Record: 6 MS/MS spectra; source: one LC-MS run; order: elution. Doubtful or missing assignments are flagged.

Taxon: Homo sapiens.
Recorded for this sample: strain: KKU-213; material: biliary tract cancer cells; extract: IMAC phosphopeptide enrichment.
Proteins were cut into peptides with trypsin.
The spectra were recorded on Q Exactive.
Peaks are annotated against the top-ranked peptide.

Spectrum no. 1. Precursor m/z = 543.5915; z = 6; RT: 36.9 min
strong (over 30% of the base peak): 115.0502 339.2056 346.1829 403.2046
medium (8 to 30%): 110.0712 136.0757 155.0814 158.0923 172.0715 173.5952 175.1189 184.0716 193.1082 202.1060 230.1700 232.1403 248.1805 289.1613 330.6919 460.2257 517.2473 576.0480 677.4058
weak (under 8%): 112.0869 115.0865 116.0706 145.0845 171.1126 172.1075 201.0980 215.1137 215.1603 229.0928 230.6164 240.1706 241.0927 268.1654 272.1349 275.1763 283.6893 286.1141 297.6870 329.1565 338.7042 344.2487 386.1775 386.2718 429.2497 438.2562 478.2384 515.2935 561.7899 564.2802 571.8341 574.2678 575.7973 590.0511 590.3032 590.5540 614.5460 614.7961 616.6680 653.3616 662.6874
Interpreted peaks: [(175.1189, "y1 +R"), (232.1403, "y2 +G"), (289.1613, "y3 +G"), (145.0845, "y3^2"), (346.1829, "y4 +G"), (173.5952, "y4^2"), (403.2046, "y5 +G"), (202.1060, "y5^2"), (460.2257, "y6 +G"), (230.6164, "y6^2"), (517.2473, "y7 +G"), (574.2678, "y8 +G"), (386.2718, "b1 +[+229.1629]-R"), (297.6870, "b3^2 +AH"), (564.2802, "b8^2"), (158.0923, "y1-NH3"), (215.1137, "y2-NH3"), (272.1349, "y3-NH3"), (329.1565, "y4-NH3"), (386.1775, "y5-NH3"), (677.4058, "b4-H3PO4"), (339.2056, "b4-H3PO4^2"), (438.2562, "b6-H3PO4^2"), (478.2384, "b6-H2O^2"), (515.2935, "b8-H3PO4^2"), (571.8341, "b9-H3PO4^2"), (653.3616, "b10-H3PO4^2"), (115.0502, "int. GG"), (155.0814, "int. PG"), (171.1126, "int. GI"), (172.0715, "int. GGG"), (229.0928, "int. GGGG"), (268.1654, "int. PGI"), (110.0712, "imm H"), (112.0869, "imm R-NH3"), (136.0757, "imm Y"), (230.1700, "cleaved tag")]
Peptide matches:
  [+229.1629]-RAHT[+79.9663]PTPGIYMGRPTHSGGGGGGGGGGGGGGGGR (confidence 0.85)
Elemental formula: C127[13C]4H208N48[15N]O45PS; Bond coverage: 11 of 33; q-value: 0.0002; Taxon: Homo sapiens; Residues whose order the peaks leave open: A2-H3, T4-G8, I9-G26

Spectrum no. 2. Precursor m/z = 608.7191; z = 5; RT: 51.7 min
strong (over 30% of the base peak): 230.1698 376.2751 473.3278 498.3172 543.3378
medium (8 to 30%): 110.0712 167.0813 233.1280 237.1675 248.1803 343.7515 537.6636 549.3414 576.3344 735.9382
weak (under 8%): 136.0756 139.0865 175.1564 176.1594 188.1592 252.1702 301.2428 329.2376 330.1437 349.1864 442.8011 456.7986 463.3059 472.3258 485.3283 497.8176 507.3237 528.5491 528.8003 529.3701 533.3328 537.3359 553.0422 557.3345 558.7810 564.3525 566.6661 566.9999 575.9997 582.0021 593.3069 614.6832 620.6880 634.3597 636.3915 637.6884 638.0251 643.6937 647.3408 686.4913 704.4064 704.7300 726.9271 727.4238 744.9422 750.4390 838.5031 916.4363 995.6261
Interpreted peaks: [(376.2751, "y1 +K[+229.1629]"), (473.3278, "y2 +P"), (237.1675, "y2^2"), (636.3915, "y3 +Y"), (329.2376, "b1 +[+229.1629]-V"), (686.4913, "b2 +K[+229.1629]"), (343.7515, "b2^2"), (456.7986, "b4^2 +PE"), (647.3408, "b13^3"), (995.6261, "b5-H3PO4"), (498.3172, "b5-H3PO4^2"), (301.2428, "a1"), (110.0712, "imm H"), (136.0756, "imm Y"), (230.1698, "cleaved tag")]
Peptide matches:
  [+229.1629]-VK[+229.1629]PET[+79.9663]PPRQSHSGSIS[+79.9663]PYPK[+229.1629] (confidence 0.35)
  [+229.1629]-VK[+229.1629]PET[+79.9663]PPRQS[+79.9663]HSGSISPYPK[+229.1629] (confidence 0.15)
  [+229.1629]-VK[+229.1629]PET[+79.9663]PPRQSHS[+79.9663]GSISPYPK[+229.1629] (confidence 0.10)
  [+229.1629]-VK[+229.1629]PET[+79.9663]PPRQSHSGS[+79.9663]ISPYPK[+229.1629] (confidence 0.05)

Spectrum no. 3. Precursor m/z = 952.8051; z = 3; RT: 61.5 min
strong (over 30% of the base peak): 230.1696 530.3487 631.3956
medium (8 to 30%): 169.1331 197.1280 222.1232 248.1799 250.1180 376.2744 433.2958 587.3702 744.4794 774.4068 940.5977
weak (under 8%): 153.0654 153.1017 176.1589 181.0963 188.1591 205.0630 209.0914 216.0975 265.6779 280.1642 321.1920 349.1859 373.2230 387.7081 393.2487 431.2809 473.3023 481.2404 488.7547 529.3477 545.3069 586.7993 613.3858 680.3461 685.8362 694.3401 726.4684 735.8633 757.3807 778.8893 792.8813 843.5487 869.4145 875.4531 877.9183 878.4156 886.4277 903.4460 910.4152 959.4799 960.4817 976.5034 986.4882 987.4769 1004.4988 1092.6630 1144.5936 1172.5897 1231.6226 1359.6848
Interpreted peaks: [(376.2744, "y1 +K[+229.1629]"), (433.2958, "y2 +G"), (530.3487, "y3 +P"), (265.6779, "y3^2"), (631.3956, "y4 +T"), (744.4794, "y5 +L"), (843.5487, "y6 +V"), (940.5977, "y7 +P"), (473.3023, "b2 +[+229.1629]-SR"), (774.4068, "b4 +WD"), (387.7081, "b4^2"), (903.4460, "b5 +E"), (1004.4988, "b6 +T"), (1172.5897, "b8 +PA"), (586.7993, "b8^2"), (694.3401, "b10^2 +SQ"), (613.3858, "y4-H2O"), (726.4684, "y5-H2O"), (869.4145, "y15-H2O^2"), (321.1920, "b3-H2O^2"), (757.3807, "b4-NH3"), (886.4277, "b5-NH3"), (986.4882, "b6-H2O"), (987.4769, "b6-NH3"), (875.4531, "a5"), (976.5034, "a6"), (1144.5936, "a8"), (169.1331, "int. PV-CO"), (197.1280, "int. PV"), (205.0630, "int. M[+15.9949]G"), (216.0975, "int. SQ"), (230.1696, "cleaved tag")]
Peptide matches:
  [+229.1629]-SRWDETPASQM[+15.9949]GGST[+79.9663]PVLTPGK[+229.1629] (confidence 0.70)
  [+229.1629]-SRWDETPASQM[+15.9949]GGS[+79.9663]TPVLTPGK[+229.1629] (confidence 0.25)
Taxon: Homo sapiens

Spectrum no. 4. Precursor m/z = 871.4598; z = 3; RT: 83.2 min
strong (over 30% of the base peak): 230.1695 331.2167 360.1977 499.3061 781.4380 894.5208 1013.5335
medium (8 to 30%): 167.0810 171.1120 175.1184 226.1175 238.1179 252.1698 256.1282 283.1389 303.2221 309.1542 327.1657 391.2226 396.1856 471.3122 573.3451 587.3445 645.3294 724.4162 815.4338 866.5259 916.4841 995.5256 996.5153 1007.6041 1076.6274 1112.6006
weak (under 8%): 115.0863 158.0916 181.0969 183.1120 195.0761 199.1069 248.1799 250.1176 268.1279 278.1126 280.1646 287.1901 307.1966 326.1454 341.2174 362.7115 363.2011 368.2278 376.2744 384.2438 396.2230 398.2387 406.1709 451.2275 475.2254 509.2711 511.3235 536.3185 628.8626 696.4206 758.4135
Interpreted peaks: [(175.1184, "y1 +R"), (360.1977, "y3 +GQ"), (475.2254, "y4 +D"), (238.1179, "y4^2"), (645.3294, "y6 +GL"), (758.4135, "y7 +L"), (815.4338, "y8 +G"), (916.4841, "y9 +T"), (1013.5335, "y10 +P"), (1112.6006, "y11 +V"), (331.2167, "b1 +[+229.1629]-T"), (499.3061, "b3 +PA"), (724.4162, "b5 +PQ"), (781.4380, "b6 +G"), (894.5208, "b7 +L"), (1007.6041, "b8 +L"), (158.0916, "y1-NH3"), (995.5256, "y10-H2O"), (996.5153, "y10-NH3"), (1076.6274, "b9-H3PO4"), (303.2221, "a1"), (471.3122, "a3"), (696.4206, "a5"), (866.5259, "a7"), (171.1120, "int. GL"), (181.0969, "int. PT-H2O"), (199.1069, "int. PT"), (226.1175, "int. PQ"), (256.1282, "int. PTG"), (283.1389, "int. PQG"), (309.1542, "int. PTQ-H2O"), (327.1657, "int. PTQ"), (341.2174, "int. GLGL"), (396.2230, "int. PQGL"), (451.2275, "int. PAPQG"), (230.1695, "cleaved tag")]
Peptide matches:
  [+229.1629]-TPAPQGLLS[+79.9663]PTQVPTGLGLDGQR (confidence 0.98)
Elemental formula: C108[13C]4H188N30[15N]O38P; Bond coverage: 15 of 22; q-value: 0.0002; Taxon: Homo sapiens; Residues whose order the peaks leave open: P2-A3, P4-Q5, S9-Q12, G18-L19, G21-Q22

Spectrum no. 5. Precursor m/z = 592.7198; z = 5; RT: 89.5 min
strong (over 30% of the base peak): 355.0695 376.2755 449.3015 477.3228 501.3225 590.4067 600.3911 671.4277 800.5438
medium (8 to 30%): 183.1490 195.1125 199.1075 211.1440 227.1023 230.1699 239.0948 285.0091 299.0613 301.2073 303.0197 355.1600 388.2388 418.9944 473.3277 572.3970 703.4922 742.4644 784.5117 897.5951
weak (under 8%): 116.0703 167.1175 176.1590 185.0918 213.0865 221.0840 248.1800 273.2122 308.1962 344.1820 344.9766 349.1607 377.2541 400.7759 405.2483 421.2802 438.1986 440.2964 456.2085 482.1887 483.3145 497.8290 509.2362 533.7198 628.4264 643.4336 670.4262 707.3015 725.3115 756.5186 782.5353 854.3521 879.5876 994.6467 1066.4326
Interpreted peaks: [(376.2755, "y1 +K[+229.1629]"), (477.3228, "y2 +T"), (590.4067, "y3 +L"), (703.4922, "y4 +L"), (800.5438, "y5 +P"), (400.7759, "y5^2"), (897.5951, "y6 +P"), (449.3015, "y6^2"), (994.6467, "y7 +P"), (497.8290, "y7^2"), (301.2073, "b1 +[+229.1629]-A"), (388.2388, "b2 +S"), (501.3225, "b3 +L"), (600.3911, "b4 +V"), (671.4277, "b5 +A"), (784.5117, "b6 +L"), (572.3970, "y3-H2O"), (782.5353, "y5-H2O"), (879.5876, "y6-H2O"), (440.2964, "y6-H2O^2"), (483.3145, "b3-H2O"), (273.2122, "a1"), (473.3277, "a3"), (643.4336, "a5"), (756.5186, "a6"), (167.1175, "int. PP-CO"), (183.1490, "int. LP-CO"), (195.1125, "int. PP"), (199.1075, "int. PE-CO"), (211.1440, "int. LP"), (227.1023, "int. PE"), (308.1962, "int. PPL"), (355.1600, "int. PEQ"), (405.2483, "int. PPPL"), (421.2802, "int. PPLL"), (456.2085, "int. PEQT"), (230.1699, "cleaved tag")]
Peptide matches:
  [+229.1629]-ASLVALPEQTASEEET[+79.9663]PPPLLTK[+229.1629] (confidence 0.50)
  [+229.1629]-ASLVALPEQT[+79.9663]ASEEETPPPLLTK[+229.1629] (confidence 0.25)
  [+229.1629]-ASLVALPEQTAS[+79.9663]EEETPPPLLTK[+229.1629] (confidence 0.20)
Taxon: Homo sapiens

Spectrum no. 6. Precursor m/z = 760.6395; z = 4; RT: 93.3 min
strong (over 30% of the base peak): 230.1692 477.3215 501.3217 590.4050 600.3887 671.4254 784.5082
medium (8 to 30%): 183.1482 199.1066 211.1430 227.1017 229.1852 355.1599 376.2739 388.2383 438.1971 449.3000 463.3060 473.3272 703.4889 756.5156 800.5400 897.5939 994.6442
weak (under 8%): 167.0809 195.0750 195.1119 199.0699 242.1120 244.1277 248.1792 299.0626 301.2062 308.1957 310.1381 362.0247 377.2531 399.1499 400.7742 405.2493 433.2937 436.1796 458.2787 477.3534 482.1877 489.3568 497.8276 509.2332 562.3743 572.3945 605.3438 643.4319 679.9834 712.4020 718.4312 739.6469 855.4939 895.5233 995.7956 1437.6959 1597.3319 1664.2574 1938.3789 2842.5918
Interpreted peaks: [(376.2739, "y1 +K[+229.1629]"), (477.3215, "y2 +T"), (590.4050, "y3 +L"), (703.4889, "y4 +L"), (800.5400, "y5 +P"), (400.7742, "y5^2"), (897.5939, "y6 +P"), (449.3000, "y6^2"), (994.6442, "y7 +P"), (497.8276, "y7^2"), (301.2062, "b1 +[+229.1629]-A"), (388.2383, "b2 +S"), (501.3217, "b3 +L"), (600.3887, "b4 +V"), (671.4254, "b5 +A"), (784.5082, "b6 +L"), (572.3945, "y3-H2O"), (473.3272, "a3"), (643.4319, "a5"), (756.5156, "a6"), (183.1482, "int. LP-CO"), (195.1119, "int. PP"), (199.1066, "int. PE-CO"), (211.1430, "int. LP"), (227.1017, "int. PE"), (308.1957, "int. PPL"), (355.1599, "int. PEQ"), (405.2493, "int. PPPL"), (230.1692, "cleaved tag")]
Peptide matches:
  [+229.1629]-ASLVALPEQTAS[+79.9663]EEET[+79.9663]PPPLLTK[+229.1629] (confidence 0.40)
  [+229.1629]-ASLVALPEQT[+79.9663]ASEEET[+79.9663]PPPLLTK[+229.1629] (confidence 0.35)
  [+229.1629]-ASLVALPEQT[+79.9663]AS[+79.9663]EEETPPPLLTK[+229.1629] (confidence 0.25)
Taxon: Homo sapiens